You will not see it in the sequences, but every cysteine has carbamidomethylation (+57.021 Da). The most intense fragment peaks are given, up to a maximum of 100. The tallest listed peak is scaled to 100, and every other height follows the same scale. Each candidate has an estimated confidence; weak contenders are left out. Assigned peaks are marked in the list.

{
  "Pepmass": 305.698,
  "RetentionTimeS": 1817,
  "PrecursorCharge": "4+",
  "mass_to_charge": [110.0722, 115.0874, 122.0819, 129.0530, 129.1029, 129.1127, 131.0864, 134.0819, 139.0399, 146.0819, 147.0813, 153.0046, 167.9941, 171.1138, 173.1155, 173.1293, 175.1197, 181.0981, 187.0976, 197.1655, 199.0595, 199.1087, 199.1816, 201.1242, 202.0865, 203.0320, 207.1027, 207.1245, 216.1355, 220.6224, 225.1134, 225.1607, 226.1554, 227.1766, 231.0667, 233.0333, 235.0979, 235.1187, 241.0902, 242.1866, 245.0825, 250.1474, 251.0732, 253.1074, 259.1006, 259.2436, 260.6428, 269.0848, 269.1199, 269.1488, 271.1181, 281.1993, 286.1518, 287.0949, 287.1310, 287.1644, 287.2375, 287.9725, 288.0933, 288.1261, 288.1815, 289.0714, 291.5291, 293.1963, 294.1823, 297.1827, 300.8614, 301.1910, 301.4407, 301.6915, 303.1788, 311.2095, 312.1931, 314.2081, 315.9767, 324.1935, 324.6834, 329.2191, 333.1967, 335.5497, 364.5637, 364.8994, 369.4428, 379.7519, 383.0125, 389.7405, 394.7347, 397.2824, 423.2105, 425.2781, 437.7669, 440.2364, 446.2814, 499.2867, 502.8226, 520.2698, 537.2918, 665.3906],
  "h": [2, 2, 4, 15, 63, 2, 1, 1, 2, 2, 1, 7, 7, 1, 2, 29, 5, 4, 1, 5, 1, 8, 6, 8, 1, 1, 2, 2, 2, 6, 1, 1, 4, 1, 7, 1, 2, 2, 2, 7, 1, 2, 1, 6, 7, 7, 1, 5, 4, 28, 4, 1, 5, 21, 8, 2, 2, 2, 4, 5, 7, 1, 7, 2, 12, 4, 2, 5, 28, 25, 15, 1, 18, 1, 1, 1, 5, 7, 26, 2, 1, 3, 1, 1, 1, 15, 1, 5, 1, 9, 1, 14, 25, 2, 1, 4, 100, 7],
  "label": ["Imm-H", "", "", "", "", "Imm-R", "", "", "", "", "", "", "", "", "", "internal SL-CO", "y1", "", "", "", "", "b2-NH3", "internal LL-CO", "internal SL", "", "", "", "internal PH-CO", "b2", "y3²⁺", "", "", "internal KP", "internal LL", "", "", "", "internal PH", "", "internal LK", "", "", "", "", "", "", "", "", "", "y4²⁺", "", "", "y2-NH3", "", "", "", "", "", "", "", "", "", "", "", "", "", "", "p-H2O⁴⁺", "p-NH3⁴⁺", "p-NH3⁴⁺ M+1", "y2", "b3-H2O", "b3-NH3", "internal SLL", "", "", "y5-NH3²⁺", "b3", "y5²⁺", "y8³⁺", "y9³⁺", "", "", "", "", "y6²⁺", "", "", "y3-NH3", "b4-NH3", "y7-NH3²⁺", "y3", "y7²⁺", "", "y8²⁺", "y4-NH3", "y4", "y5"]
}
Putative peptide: KSLLLKPHQR (99%)
Formula: C55H98N18O13
Theoretical neutral mass: 1218.7561 Da
Bonds covered: 9 of 9
Protein match: Serine/threonine-protein kinase PLK1 (PLK1, P53350)
Protein positions: 86-95
Protein's organism: Homo sapiens
Neutral mass: 1218.763 Da
Order not fixed by the main ion series: none

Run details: The sample derives from Homo sapiens. Note that fragmentation was by HCD.